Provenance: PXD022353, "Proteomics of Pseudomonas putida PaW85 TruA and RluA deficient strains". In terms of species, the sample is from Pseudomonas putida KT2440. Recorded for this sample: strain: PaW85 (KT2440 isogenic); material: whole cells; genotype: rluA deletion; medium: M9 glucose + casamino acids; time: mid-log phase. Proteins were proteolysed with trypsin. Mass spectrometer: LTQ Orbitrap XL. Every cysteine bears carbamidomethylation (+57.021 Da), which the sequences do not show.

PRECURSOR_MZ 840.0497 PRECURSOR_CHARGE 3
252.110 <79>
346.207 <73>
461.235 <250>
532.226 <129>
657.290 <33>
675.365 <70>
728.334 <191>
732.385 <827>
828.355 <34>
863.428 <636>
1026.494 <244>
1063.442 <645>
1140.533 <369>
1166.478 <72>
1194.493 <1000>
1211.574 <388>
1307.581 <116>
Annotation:
346.207,y3
461.235,y4
675.365,y6
732.385,y7
863.428,y8
1026.494,y9
1140.533,y10
1211.574,y11
657.290,b6
728.334,b7
1063.442,b10
532.226,b10^2
1194.493,b11
1307.581,b12
828.355,b15^2
Assignment: AFEHTAAYDGMIANYMGTIDQAK (confidence 0.99)
PTMs: none
Calculated monoisotopic mass: 2517.1304 Da
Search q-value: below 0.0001
Species: Pseudomonas putida
Observed mass: 2517.127 Da